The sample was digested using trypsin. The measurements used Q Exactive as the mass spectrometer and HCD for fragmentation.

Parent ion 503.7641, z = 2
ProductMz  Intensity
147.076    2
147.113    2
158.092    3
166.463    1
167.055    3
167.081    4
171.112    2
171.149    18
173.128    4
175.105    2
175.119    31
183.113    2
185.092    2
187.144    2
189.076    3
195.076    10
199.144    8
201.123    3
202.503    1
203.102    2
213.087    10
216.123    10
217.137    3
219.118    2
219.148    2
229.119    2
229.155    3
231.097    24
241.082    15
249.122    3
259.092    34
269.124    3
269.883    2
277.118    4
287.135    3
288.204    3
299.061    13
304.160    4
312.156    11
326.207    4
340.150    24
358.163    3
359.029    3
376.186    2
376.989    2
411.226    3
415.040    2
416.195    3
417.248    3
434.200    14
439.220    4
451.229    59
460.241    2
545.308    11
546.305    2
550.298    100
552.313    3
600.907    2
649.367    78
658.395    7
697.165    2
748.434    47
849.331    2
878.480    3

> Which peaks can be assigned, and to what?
[(158.092, "y1-NH3"), (171.149, "internal VV-CO"), (175.119, "y1"), (199.144, "internal VV"), (201.123, "internal EV-CO"), (229.119, "internal EV"), (231.097, "a2"), (241.082, "b2-H2O"), (249.122, "internal FE-CO"), (259.092, "b2"), (277.118, "internal FE"), (287.135, "y2-NH3"), (304.160, "y2"), (340.150, "b3-H2O"), (358.163, "b3"), (376.186, "internal VFE"), (434.200, "y3-NH3"), (439.220, "b4-H2O"), (451.229, "y3"), (550.298, "y4"), (649.367, "y5"), (748.434, "y6")]

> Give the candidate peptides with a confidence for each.
#1 EEVVVFER (firm, 98%)

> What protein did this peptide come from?
LonB like ATP-ase no protease domain protein (MMINT_11660, R9TAR8, Methanomassiliicoccus intestinalis), residues 201 to 208.

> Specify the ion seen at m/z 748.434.
mz=748.434; ion=y6; description=the last 6 residues (VVVFER), charge 1+

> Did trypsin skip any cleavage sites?
None present.

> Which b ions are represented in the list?
b2 and b3.